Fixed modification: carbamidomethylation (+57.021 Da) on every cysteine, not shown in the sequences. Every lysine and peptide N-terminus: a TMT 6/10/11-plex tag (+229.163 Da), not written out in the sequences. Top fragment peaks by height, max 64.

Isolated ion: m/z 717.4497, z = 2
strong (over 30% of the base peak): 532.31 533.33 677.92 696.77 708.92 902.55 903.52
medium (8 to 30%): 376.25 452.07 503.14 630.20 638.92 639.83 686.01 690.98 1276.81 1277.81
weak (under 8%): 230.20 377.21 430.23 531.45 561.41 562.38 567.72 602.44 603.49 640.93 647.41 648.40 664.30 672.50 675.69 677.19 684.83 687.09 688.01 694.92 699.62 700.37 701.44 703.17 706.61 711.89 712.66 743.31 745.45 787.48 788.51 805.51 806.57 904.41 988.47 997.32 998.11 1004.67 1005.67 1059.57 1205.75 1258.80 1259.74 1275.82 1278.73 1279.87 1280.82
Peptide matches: {"AEKDGVK": "highly likely, 95%"}
Mods: only the fixed ones | Explained intensity: 37% | Observed mass: 1432.885 Da | Termini: one end was not made by the enzyme
Fragment matches: y1 at 376.25, y1 isotope at 377.21, b2 at 430.23, b4^2 at 452.07, y5^2 at 503.14, y3 at 532.31, y4 at 647.41, y4 isotope at 648.40, precursor-H2O^2 at 708.92, b3 at 787.48, b4 at 902.55, y5 at 1004.67

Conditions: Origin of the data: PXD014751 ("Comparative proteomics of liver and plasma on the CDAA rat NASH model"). Origin (species): Rattus norvegicus. Sample conditions: strain: Han Wistar (RjHan:WI); time: 12 weeks on diet; diet: CDAA and CSAA animals mixed in one TMT plex. The digest was prepared with trypsin. The measurements used Orbitrap Fusion Lumos as the mass spectrometer and CID for fragmentation. Fragments were measured at unit resolution, so match them within 0.5 m/z.